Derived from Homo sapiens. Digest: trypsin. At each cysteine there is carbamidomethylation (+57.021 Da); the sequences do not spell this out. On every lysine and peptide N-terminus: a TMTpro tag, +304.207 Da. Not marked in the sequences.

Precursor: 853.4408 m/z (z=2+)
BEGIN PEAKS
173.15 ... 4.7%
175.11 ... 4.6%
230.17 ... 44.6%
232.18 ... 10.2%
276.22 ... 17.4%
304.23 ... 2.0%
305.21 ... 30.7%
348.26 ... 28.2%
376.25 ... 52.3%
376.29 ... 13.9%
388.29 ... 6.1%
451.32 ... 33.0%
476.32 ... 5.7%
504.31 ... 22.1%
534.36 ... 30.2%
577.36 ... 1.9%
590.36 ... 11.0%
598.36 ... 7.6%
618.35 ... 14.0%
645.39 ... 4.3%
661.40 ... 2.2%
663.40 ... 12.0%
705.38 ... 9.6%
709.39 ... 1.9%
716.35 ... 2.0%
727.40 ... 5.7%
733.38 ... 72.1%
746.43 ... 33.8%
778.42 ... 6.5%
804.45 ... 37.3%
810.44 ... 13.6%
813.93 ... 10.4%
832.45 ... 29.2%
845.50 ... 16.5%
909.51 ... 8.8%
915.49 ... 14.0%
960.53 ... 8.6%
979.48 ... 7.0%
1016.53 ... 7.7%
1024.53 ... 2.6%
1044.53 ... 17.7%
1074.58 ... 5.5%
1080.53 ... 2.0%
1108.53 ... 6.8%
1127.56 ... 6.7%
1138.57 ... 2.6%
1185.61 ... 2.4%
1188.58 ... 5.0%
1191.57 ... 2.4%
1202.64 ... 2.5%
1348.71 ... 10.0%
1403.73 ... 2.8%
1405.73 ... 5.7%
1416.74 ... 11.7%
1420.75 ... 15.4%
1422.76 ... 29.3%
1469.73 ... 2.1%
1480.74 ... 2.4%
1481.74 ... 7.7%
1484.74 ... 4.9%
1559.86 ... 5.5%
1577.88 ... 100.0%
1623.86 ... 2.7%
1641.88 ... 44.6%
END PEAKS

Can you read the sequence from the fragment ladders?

Given a precursor m/z of 853.4408 and a charge of 2+, the neutral mass equals 1704.867 Da.

y series read C-terminus first; origin at water plus a proton (19.018):
y1 451.32: +432.30 = K(+304.21)
y2 598.36: +147.04 = M(+15.99)
y3 727.40: +129.04 = E
Whole peptide (MH+) minus the last y ion: 978.47 = residues not identified by this step

From a start of one proton (1.007), the b ions read from the N-terminal end:
b1 376.25: +375.24 = A with the terminal +304.21
b2 504.31: +128.06 = Q
b3 618.35: +114.04 = N
b4 733.38: +115.03 = D
b5 832.45: +99.07 = V
b6 979.48: +147.03 = M(+15.99)
b7 1108.53: +129.05 = E
Delta (MH+ - H2O - last b): 579.33 = a gap that fits K(+304.21) + M(+15.99) (order open)

The match is the peptide AQNDVM(+15.99)EM(+15.99)K. Its calculated mass is 1704.867 Da.

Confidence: 0.99
Ions assigned: 305.21: cleaved tag | 348.26: a1 | 376.25: b1 | 451.32: y1 | 476.32: a2 | 504.31: b2 | 534.36: y2-CH4SO | 590.36: a3 | 598.36: y2 | 618.35: b3 | 663.40: y3-CH4SO | 705.38: a4 | 709.39: y3-H2O | 716.35: b4-NH3 | 727.40: y3 | 733.38: b4 | 804.45: a5 | 810.44: y4-CH4SO | 832.45: b5 | 909.51: y5-CH4SO | 915.49: b6-CH4SO | 979.48: b6 | 1024.53: y6-CH4SO | 1044.53: b7-CH4SO | 1080.53: a7 | 1108.53: b7 | 1191.57: b8-CH4SO